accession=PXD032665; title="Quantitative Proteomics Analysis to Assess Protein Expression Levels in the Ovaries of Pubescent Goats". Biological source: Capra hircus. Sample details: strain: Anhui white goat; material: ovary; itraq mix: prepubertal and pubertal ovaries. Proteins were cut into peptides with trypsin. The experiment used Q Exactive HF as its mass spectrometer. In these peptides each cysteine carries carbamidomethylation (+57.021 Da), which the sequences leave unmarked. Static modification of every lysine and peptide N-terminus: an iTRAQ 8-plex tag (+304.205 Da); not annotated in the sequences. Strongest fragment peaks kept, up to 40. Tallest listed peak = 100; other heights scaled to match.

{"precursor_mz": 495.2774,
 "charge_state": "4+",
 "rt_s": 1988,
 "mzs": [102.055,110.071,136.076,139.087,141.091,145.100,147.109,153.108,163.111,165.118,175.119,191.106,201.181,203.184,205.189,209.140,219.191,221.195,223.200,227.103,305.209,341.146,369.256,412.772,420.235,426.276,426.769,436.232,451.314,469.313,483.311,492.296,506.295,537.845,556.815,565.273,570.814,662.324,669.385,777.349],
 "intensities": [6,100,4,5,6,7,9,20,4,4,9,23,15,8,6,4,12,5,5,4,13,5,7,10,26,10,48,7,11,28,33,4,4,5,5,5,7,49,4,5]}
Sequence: DKLHVDPENFR - 99%
Elemental formula: C74[13C]14H140N24[15N]2O25
Calculated mass: 1977.0893 Da
Backbone bonds with an ion: 8 of 10
Residues the ladder does not order: H4-V5, N9-F10
Assigned peaks: E immonium 102.055, H immonium 110.071, y1 175.119, PE internal 227.103, intact tag 305.209, PEN internal 341.146, b1 420.235, b2²⁺ 426.769, y3 436.232, b3²⁺ 483.311, y4 565.273, y5 662.324, y6 777.349